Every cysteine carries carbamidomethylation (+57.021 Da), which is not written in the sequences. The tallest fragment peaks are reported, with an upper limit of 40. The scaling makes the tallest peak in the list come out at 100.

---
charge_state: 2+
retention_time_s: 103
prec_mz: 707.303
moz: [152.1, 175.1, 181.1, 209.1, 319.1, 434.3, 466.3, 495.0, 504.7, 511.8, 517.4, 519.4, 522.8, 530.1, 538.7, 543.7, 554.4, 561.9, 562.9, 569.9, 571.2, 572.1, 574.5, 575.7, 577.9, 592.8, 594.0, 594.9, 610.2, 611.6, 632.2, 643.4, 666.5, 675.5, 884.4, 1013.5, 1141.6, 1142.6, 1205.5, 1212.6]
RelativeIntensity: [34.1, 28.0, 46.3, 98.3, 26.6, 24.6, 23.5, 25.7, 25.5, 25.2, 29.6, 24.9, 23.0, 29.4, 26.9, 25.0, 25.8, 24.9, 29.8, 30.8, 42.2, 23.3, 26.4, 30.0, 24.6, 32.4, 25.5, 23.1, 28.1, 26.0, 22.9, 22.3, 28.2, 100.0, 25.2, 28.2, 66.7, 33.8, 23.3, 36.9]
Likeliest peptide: HAQEEM(ox)THMQR
Posterior probability: 98%
Other candidates: none
Modified residues: oxidation on M6; Chemical formula: C55H88N20O20S2; Matched intensity: 26%; Bond coverage: 5 of 10; Source protein: Bacterial non-heme ferritin (ftnA, P0A9A0); Observed mass: 1412.591 Da
Fragment annotation: b2 209.1; a2 181.1; y4 571.2; y1 175.1; b3-H2O 319.1; y4-NH3 554.4; y3 434.3; b4 466.3; y9 1205.5

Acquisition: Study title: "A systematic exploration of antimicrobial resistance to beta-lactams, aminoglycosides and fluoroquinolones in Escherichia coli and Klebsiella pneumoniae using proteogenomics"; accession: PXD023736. The sample analysed here came from Escherichia coli. The sample: material: cell pellet; medium: Mueller-Hinton II broth; time: overnight culture. The protease here was trypsin. The instrument in this experiment was Orbitrap Fusion Lumos; ions were fragmented by HCD. MS2 resolution: low (0.5 m/z tolerance).